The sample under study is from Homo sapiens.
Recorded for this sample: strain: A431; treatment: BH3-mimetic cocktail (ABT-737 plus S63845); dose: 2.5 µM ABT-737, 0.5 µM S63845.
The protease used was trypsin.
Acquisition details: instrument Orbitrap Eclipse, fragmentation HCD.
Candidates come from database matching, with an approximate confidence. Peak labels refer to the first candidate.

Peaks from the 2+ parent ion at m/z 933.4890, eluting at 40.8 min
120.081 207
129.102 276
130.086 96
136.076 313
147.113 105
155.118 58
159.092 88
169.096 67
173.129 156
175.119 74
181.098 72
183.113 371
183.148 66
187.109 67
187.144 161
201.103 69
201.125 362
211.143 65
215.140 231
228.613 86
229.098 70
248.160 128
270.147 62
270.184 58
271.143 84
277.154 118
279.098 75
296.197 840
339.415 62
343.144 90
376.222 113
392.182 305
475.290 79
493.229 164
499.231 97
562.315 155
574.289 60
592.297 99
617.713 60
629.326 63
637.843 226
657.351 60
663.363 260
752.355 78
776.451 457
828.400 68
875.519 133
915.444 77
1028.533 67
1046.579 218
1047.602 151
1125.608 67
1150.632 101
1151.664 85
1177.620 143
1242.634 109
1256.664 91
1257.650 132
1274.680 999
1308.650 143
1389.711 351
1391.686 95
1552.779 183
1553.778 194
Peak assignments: 147.113 [y1] | 248.160 [y2] | 376.222 [y3] | 475.290 [y4] | 562.315 [y5] | 663.363 [y6] | 776.451 [y7] | 875.519 [y8] | 1046.579 [y10] | 1177.620 [y11] | 1274.680 [y12] | 637.843 [y12 2+] | 1389.711 [y13] | 1552.779 [y14] | 201.125 [b2] | 592.297 [b5] | 1391.686 [b13] | 129.102 [y1-H2O] | 130.086 [y1-NH3] | 1256.664 [y12-H2O] | 1257.650 [y12-NH3] | 629.326 [y12-NH3 2+] | 183.113 [b2-H2O] | 296.197 [b3-H2O] | 574.289 [b5-H2O] | 173.129 [a2] | 169.096 [SV-H2O internal] | 187.109 [SV internal] | 187.144 [TL-CO internal] | 201.103 [PM-CO internal] | 215.140 [TL internal] | 229.098 [PM internal] | 277.154 [LY internal] | 279.098 [YD internal] | 343.144 [PMN internal] | 392.182 [LYD internal] | 493.229 [TLYD internal] | 499.231 [PMNGV internal] | 136.076 [Y immonium] | 1553.778 [y14 isotope]
Match: VTLYDPMNGVLTSVQTK
Probability correct: 0.99
Close rivals: -
Mods: none | Share of listed intensity explained: 80% | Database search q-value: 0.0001 | Species: Homo sapiens | Order not fixed by the main ion series: V1-T2, N8-G9